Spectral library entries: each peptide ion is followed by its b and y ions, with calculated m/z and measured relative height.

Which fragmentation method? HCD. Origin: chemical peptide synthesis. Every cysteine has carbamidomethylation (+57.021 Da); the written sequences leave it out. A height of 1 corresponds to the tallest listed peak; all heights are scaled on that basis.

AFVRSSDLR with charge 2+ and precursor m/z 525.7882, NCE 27
175.12,0.04 y1 | 219.11,0.01 b2 | 288.20,1.00 y2 | 763.37,0.68 b7 | 876.46,0.01 b8

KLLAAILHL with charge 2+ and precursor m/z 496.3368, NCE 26
132.10,0.02 y1 | 242.19,0.21 b2 | 269.16,0.51 y2 | 355.27,0.14 b3 | 382.24,0.17 y3 | 426.31,0.08 b4 | 430.79,0.63 b8^2 | 495.33,0.11 y4 | 497.34,0.07 b5 | 566.37,0.21 y5 |
610.43,0.13 b6 | 637.40,0.43 y6 | 723.51,0.45 b7 | 750.49,1.00 y7 | 860.57,0.03 b8 | 863.57,0.54 y8

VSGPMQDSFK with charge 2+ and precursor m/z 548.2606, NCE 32
147.11,0.11 y1 | 187.11,0.30 b2 | 294.18,0.06 y2 | 378.17,0.03 y6^2 | 381.21,0.18 y3 | 426.70,1.00 y7^2 | 455.21,0.38 y8^2 | 496.24,0.23 y4 | 498.73,0.12 y9^2 | 624.30,0.35 y5 |
755.34,0.44 y6 | 852.39,0.38 y7 | 909.41,0.91 y8 | 996.45,0.97 y9

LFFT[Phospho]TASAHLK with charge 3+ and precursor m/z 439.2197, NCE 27
147.11,0.35 y1 | 260.20,0.31 y2 | 261.16,0.60 b2 | 313.68,0.08 y6^2 | 397.26,0.15 y3 | 468.29,0.22 y4 | 555.32,1.00 y5 | 601.78,0.25 y10^2 | 626.36,0.60 y6 | 727.41,0.54 y7 |
908.42,0.15 y8

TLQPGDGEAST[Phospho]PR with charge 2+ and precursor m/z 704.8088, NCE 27
215.14,0.23 b2 | 272.17,0.29 y2 | 343.20,0.23 b3 | 453.19,0.02 y3 | 533.71,0.36 y10^2 | 597.74,0.10 y11^2 | 611.25,0.09 y5 | 740.30,0.02 y6 | 797.32,0.12 y7 | 912.35,0.03 y8 |
1066.42,1.00 y10

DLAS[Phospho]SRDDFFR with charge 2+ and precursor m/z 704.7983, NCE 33
175.12,0.53 y1 | 229.12,0.27 b2 | 322.19,0.08 y2 | 428.21,0.05 y6^2 | 469.26,1.00 y3 | 471.73,0.51 y7^2 | 584.28,0.32 y4 | 699.31,0.17 y5

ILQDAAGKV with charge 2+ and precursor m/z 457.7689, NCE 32
118.09,0.13 y1 | 223.14,0.04 y5^2 | 227.18,0.59 b2 | 246.18,0.32 y2 | 303.20,0.59 y3 | 344.68,0.07 y7^2 | 355.23,0.07 b3 | 374.24,0.47 y4 | 401.23,0.07 y8^2 | 445.28,0.54 y5 |
470.26,0.03 b4 | 541.30,0.02 b5 | 560.30,0.79 y6 | 612.34,0.01 b6 | 688.36,1.00 y7 | 801.45,0.60 y8

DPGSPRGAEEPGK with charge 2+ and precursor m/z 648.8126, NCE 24
301.19,0.06 y3 | 542.77,0.01 y11^2 | 591.30,1.00 y12^2 | 996.44,0.04 b10

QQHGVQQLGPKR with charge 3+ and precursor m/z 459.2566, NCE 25
175.12,0.12 y1 | 229.15,0.13 y4^2 | 257.12,0.15 b2 | 285.69,0.05 y5^2 | 339.67,0.10 b6^2 | 349.72,0.09 y6^2 | 400.27,0.17 y3 | 403.70,0.11 b7^2 | 413.75,0.15 y7^2 | 457.29,0.93 y4 |
460.24,0.03 b8^2 | 463.28,0.09 y8^2 | 491.79,0.63 y9^2 | 550.27,0.09 b5 | 560.32,1.00 y10^2 | 570.37,0.36 y5 | 678.33,0.05 b6 | 698.43,0.19 y6 | 806.39,0.04 b7 | 826.49,0.05 y7

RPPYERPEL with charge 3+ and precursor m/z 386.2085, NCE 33
132.10,0.30 y1 | 254.16,1.00 b2 | 351.21,0.04 b3 | 358.20,0.09 y3 | 400.21,0.07 b6^2 | 448.74,0.03 b7^2 | 513.26,0.11 b8^2 | 514.30,0.17 y4 | 643.34,0.40 y5 | 806.40,0.16 y6

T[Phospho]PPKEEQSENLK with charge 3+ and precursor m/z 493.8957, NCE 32
147.11,0.15 y1 | 260.20,0.04 y2 | 374.24,0.04 y3 | 503.28,0.05 y4 | 552.78,0.13 y9^2 | 590.31,0.22 y5 | 601.31,1.00 y10^2 | 649.83,0.57 y11^2 | 718.37,0.09 y6 | 847.42,0.05 y7 |
976.46,0.18 y8 | 1104.55,0.04 y9

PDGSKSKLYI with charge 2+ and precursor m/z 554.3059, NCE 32
132.10,0.18 y1 | 213.09,0.48 b2 | 270.11,0.13 b3 | 295.17,0.73 y2 | 350.68,0.06 b7^2 | 357.14,0.12 b4 | 376.24,0.02 y6^2 | 407.23,0.23 b8^2 | 408.25,0.03 y3 | 448.27,0.29 y8^2 |
485.24,0.14 b5 | 488.76,1.00 b9^2 | 505.78,0.27 y9^2 | 536.34,0.05 y4 | 572.27,0.07 b6 | 623.38,0.13 y5 | 700.36,0.26 b7 | 751.47,0.10 y6 | 813.45,0.47 b8 | 838.50,0.05 y7 |
895.52,0.30 y8 | 976.51,0.11 b9 | 1010.55,0.34 y9